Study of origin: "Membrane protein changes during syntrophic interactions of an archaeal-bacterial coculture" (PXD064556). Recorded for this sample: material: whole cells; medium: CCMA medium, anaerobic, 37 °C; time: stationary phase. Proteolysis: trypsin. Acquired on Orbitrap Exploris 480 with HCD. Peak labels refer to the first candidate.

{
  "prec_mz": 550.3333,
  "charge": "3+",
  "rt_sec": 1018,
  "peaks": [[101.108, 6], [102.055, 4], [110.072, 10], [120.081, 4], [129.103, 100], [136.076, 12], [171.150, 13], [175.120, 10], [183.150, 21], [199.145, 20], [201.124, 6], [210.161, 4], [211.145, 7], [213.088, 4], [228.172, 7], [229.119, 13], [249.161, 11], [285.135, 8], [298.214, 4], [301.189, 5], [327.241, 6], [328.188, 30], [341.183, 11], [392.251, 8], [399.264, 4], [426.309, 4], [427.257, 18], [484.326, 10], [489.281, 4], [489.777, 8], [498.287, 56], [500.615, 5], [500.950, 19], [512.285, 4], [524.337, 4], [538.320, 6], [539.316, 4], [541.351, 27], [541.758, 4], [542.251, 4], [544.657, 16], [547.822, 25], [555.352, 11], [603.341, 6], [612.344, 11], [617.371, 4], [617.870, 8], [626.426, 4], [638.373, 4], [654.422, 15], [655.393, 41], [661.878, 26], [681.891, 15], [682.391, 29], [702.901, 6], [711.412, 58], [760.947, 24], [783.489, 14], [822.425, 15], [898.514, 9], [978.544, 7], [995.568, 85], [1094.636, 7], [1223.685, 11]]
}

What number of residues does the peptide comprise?
15 amino acid residues.

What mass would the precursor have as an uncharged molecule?
With 1.00728 as the proton mass, (m/z − 1.00728) × 3 = 1647.978 Da.

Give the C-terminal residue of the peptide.
Residue: arginine (R).

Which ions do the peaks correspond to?
995.57  y9
711.41  y13^2
498.29  y9^2
655.39  y6
328.19  int. VVE
541.35  y5
661.88  y12^2
547.82  y10^2
760.95  y14^2
199.15  int. VV
427.26  int. VVVE
544.66  parent-NH3^3
654.42  b6
783.49  y7
171.15  int. VV-CO
229.12  int. VE
1223.69  y11
612.34  y11^2
555.35  b5
341.18  int. PDK
175.12  y1
484.33  y4
898.51  y8
489.78  y9-NH3^2
392.25  y7^2
211.15  b2-NH3
1094.64  y10
228.17  b2
978.54  y9-NH3
538.32  b5-NH3
101.11  a1
201.12  int. VE-CO
327.24  b3
603.34  y11-H2O^2
702.90  y13-NH3^2
213.09  int. PD
626.43  a6
102.06  imm E
426.31  b4
210.16  b2-H2O
298.21  int. VVV

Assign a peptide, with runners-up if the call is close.
1. KVVVEVPDKNGPIVR - very high

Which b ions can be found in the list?
b2, b3, b4, b5 and b6.

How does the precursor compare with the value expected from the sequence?
Error in ppm: +6.6 (calculated m/z 550.3297).